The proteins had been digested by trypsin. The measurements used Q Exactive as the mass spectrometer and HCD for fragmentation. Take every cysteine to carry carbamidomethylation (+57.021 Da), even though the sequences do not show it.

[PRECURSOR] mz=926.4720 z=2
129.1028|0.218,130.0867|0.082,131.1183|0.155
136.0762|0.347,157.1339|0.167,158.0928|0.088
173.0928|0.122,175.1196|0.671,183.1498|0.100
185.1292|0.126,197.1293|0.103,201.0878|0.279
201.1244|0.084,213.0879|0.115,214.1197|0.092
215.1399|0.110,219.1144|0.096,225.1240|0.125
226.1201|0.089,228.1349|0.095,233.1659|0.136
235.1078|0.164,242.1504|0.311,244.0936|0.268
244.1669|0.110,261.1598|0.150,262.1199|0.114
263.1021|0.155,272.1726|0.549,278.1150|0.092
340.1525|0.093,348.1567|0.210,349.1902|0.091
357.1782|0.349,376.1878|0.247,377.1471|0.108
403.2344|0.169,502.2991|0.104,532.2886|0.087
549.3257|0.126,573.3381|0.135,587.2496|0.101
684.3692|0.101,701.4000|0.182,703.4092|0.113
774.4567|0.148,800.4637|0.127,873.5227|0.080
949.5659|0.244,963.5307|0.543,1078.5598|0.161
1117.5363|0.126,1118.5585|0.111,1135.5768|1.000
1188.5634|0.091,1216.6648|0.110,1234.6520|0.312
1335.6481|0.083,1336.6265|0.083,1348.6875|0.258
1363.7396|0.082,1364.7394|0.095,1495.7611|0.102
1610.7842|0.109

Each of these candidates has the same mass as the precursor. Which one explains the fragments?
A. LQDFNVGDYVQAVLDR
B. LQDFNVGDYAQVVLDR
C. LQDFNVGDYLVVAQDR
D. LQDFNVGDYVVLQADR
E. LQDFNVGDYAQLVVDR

A.

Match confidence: confident
Peak identities: 136.0762 is immonium Y, 158.0928 is y1-17, 175.1196 is y1, 214.1197 is int(NV), 225.1240 is b2-17, 228.1349 is int(VQ), 235.1078 is int(DF-28), 242.1504 is b2, 244.0936 is int(QD), 262.1199 is int(FN), 263.1021 is int(DF), 340.1525 is b3-17, 357.1782 is b3, 377.1471 is int(DFN), 403.2344 is y3, 502.2991 is y4, 573.3381 is y5, 684.3692 is y6-17, 701.4000 is y6, 800.4637 is y7, 963.5307 is y8, 1078.5598 is y9, 1118.5585 is y10-17, 1135.5768 is y10, 1234.6520 is y11, 1348.6875 is y12, 1495.7611 is y13, 1610.7842 is y14